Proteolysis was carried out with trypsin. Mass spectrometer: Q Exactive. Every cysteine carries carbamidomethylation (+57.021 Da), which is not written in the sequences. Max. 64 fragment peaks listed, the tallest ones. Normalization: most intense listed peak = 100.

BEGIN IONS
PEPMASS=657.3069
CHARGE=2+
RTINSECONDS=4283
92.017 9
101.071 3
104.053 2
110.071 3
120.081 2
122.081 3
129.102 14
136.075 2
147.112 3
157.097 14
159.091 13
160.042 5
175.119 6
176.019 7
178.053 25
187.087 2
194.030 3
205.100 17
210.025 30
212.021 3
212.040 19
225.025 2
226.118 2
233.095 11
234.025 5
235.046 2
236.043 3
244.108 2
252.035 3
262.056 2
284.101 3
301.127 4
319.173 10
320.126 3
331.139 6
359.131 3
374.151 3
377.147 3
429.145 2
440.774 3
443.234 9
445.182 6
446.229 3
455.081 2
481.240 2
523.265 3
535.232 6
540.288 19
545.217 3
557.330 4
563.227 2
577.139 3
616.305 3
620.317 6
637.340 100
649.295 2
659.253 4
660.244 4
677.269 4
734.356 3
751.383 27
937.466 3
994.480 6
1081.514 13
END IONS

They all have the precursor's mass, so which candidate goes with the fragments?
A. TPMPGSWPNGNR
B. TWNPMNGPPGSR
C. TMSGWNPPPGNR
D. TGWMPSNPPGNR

Result: C, TMSGWNPPPGNR. The number of matched b and y ions is 1 for A, 2 for B, 14 for C and 3 for D.

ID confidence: high
What each peak is: 175.119 is y1+, 443.234 is y4+, 540.288 is y5+, 637.340 is y6+, 319.173 is y6++, 751.383 is y7+, 937.466 is y8+, 994.480 is y9+, 1081.514 is y10+, 233.095 is b2+, 320.126 is b3+, 377.147 is b4+, 563.227 is b5+, 677.269 is b6+, 523.265 is y5-NH3+, 620.317 is y6-NH3+, 734.356 is y7-NH3+, 545.217 is b5-H2O+, 659.253 is b6-H2O+, 660.244 is b6-NH3+, 205.100 is a2+, 535.232 is a5+, 244.108 is int(GW), 301.127 is int(WN), 331.139 is int(SGW), 445.182 is int(SGWN), 104.053 is imm M, 159.091 is imm W